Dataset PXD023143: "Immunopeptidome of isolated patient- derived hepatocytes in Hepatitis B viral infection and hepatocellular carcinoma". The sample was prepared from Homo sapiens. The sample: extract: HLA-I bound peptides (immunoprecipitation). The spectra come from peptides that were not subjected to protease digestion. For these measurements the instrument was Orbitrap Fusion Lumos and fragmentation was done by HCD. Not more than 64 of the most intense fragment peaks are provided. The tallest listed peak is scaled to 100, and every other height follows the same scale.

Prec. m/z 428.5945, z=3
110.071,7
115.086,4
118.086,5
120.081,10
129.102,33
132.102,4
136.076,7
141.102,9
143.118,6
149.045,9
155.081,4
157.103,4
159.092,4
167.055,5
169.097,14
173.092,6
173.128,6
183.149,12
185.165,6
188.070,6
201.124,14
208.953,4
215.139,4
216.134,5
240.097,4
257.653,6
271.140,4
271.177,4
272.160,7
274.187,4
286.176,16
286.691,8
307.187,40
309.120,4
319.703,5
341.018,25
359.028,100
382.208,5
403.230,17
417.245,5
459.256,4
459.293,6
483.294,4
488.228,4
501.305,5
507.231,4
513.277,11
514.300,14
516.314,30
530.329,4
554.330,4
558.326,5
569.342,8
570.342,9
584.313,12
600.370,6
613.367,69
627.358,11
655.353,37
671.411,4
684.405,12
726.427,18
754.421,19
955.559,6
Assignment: ISKTAVAPIERV
Confidence in the match: 0.99
PTMs: none
Elemental formula: C57H102N16O17
Theoretical neutral mass: 1282.7609 Da
Error: +0.6 ppm
Residues whose order the peaks leave open: I1-S2, T4-A5
Marked peaks: y1 = 118.09; a2 = 173.13; b2 = 201.12; internal TAV = 272.16; y2 = 274.19; y5++ = 307.19; y3 = 403.23; b5-H2O = 483.29; b5 = 501.31; y4 = 516.31; b6 = 600.37; y5 = 613.37; b7 = 671.41; y6 = 684.41; y9 = 955.56